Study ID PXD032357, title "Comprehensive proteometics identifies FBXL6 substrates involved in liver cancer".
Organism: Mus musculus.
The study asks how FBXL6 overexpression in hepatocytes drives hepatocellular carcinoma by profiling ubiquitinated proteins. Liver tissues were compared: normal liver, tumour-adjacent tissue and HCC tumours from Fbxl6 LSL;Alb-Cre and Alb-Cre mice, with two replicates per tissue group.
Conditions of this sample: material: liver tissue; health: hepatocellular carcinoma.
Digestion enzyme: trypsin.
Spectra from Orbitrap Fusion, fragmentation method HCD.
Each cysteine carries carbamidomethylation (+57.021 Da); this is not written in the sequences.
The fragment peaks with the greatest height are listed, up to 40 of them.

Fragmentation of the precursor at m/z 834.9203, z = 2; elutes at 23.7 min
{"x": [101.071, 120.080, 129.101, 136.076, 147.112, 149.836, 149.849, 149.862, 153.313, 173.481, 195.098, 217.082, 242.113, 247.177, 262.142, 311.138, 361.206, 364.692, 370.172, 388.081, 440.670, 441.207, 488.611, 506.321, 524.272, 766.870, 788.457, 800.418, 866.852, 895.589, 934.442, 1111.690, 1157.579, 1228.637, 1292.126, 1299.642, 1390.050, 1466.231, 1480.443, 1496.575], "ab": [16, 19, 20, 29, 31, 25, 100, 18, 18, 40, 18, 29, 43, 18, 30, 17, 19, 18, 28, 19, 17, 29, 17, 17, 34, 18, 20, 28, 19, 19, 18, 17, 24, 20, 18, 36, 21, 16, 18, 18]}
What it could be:
* [Acetyl]-AQQAADK[GG]YLYVDK | very likely
Mods: acetylation on the N-terminus and a diglycine remnant of ubiquitin on K7; Molecular formula: C74H113N19O25; Calculated mass: 1667.8155 Da; Precursor error: +6.3 ppm; Share of listed intensity explained: 40%; Bond coverage: 9 of 12; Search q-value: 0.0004; Observed mass: 1667.826 Da
Annotation: 101.07 (Q immonium) | 129.10 (y1-H2O) | 136.08 (Y immonium) | 147.11 (y1) | 242.11 (b2) | 262.14 (y2) | 361.21 (y3) | 370.17 (b3) | 441.21 (b4) | 524.27 (y4) | 800.42 (y6) | 1157.58 (y8) | 1228.64 (y9) | 1299.64 (y10)